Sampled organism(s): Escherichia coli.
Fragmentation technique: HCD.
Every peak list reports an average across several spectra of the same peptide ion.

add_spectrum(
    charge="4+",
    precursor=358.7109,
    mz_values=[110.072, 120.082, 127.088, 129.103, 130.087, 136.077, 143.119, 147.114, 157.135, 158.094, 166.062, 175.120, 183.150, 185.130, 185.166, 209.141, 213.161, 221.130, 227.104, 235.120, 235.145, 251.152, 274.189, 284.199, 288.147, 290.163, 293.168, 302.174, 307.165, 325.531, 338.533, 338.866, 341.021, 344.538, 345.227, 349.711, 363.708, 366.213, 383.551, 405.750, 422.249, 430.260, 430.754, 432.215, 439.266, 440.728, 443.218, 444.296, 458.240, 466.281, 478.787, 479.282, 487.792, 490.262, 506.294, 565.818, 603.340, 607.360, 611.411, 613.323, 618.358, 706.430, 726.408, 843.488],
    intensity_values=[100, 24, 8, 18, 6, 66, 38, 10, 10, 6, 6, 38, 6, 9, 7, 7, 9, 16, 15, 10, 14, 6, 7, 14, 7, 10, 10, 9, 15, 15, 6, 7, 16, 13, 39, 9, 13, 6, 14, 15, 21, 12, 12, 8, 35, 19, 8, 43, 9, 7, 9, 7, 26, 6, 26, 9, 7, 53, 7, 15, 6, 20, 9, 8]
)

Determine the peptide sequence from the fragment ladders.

The neutral mass calculated from the precursor m/z 358.7109 and charge 4+ is 1430.814 Da.

Reading the y ions from the C-terminus, with water plus a proton (19.018) as the start:
y1 175.120: +156.102 = R
y2 274.189: +99.069 = V
y3 345.227: +71.038 = A
y4 444.296: +99.069 = V
y5 607.360: +163.064 = Y
y6 706.430: +99.070 = V
y7 843.488: +137.058 = H
Last y ion to whole peptide (MH+): 588.33 = a gap, not read here

Take a proton (1.007) as the start and read the b series from the N-terminus:
b2 185.130: +184.123 = a gap consistent with A + L/I
b3 284.199: +99.069 = V
b 726.408: +442.209 = a gap, not read here

The complement of y 843.488 lies 305.14 from b 284.199: a gap, not read here

From these steps alone: [184.123]V[305.14]HVYVAVR.

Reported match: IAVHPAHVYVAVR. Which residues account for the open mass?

The gap of 184.123 is IA, calculated 184.121.
The gap of 305.14 is HPA, calculated 305.149.
Whole peptide: calculated 1430.815 Da, measured 1430.814.

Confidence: very high, 99%
Assigned peaks:
imm H	110.07
imm Y	136.08
a(2)	157.14
y(1)-NH3	158.09
y(1)	175.12
b(2)	185.13
HP internal	235.12
y(2)	274.19
b(3)	284.20
y(3)	345.23
b(7)²⁺	363.71
y(10)³⁺	383.55
y(7)²⁺	422.25
HPAH internal	443.22
y(4)	444.30
y(9)²⁺	506.29
y(5)	607.36
y(6)	706.43
b(7)	726.41
y(7)	843.49